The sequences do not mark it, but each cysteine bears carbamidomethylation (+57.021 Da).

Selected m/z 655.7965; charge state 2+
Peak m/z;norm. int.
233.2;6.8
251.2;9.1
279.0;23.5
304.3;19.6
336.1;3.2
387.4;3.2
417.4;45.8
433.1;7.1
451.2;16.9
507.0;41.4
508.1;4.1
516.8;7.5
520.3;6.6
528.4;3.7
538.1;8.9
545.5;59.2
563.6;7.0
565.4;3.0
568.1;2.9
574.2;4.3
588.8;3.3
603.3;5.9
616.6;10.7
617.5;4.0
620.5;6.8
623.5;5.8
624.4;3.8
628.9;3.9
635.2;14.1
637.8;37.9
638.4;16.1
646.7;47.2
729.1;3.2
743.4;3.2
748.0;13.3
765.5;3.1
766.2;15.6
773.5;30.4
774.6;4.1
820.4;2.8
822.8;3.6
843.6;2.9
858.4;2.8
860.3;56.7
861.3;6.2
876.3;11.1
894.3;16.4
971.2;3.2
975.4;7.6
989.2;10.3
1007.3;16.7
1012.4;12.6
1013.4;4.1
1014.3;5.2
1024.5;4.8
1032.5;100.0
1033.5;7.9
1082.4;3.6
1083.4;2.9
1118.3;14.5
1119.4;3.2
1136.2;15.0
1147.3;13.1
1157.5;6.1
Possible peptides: {"YDGDSDLQLER": "99%"}
Mods: none; Formula: C54H83N15O23; Share of listed intensity explained: 71%; Bonds covered: 9 of 10
Assignments:
y9	1032.5
y4	545.5
y7	860.3
precursor-18^2+	646.7
y3	417.4
y6	773.5
b2	279.0
y2	304.3
b4	451.2
b9	1007.3
b8	894.3
b7	766.2
b10	1136.2
b10-18	1118.3
b6-18	635.2
y10	1147.3
b8-18	876.3
b9-18	989.2
a2	251.2
b5	538.1
y9 13C	1033.5
y8	975.4
y9^2+	516.8
b4-18	433.1
y7 13C	861.3
y9-18	1014.3
y10^2+	574.2
y6 13C	774.6
y4-17	528.4
y6^2+	387.4
b3	336.1

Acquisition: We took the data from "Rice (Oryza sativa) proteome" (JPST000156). Species sampled: Oryza sativa. Recorded for this sample: material: undifferentiated cultured cells; extract: tryptic digest; fraction: SCX fraction 2. The peptides result from digestion with trypsin. Spectrometer: LTQ Orbitrap. Low-resolution MS/MS; allow 0.5 m/z on fragment masses.